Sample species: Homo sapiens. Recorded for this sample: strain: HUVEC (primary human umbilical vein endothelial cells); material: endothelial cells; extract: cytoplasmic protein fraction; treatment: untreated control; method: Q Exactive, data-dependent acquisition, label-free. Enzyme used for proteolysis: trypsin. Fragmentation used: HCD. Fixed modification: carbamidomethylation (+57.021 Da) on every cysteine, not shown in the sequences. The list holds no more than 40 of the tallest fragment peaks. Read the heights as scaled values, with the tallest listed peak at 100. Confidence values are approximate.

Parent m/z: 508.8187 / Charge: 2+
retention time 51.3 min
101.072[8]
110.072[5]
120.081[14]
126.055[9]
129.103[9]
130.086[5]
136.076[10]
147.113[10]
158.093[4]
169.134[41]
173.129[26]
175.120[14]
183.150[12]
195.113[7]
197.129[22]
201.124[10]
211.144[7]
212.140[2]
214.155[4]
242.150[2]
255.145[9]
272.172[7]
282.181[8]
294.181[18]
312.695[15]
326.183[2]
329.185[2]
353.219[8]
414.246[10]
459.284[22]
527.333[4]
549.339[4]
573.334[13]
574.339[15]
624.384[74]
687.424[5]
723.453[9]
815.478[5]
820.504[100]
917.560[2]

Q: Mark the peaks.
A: 158.093 = y1-NH3, 169.134 = a2, 175.120 = y1, 183.150 = int PL-CO, 195.113 = int PP, 197.129 = b2, 211.144 = int PL, 255.145 = y2-NH3, 272.172 = y2, 282.181 = int PLA, 294.181 = b3, 312.695 = y6^2, 326.183 = y3-NH3, 353.219 = int PLAA, 414.246 = y4, 459.284 = y9^2, 527.333 = y5, 549.339 = int PVPLAA, 624.384 = y6, 723.453 = y7, 820.504 = y8, 917.560 = y9

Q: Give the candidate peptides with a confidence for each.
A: VPPVPLAAPR, probability 99%

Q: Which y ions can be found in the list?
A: y1, y2, y4, y5, y6, y7, y8 and y9.

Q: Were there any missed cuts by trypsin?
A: Zero.

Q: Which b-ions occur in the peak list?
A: b2 and b3.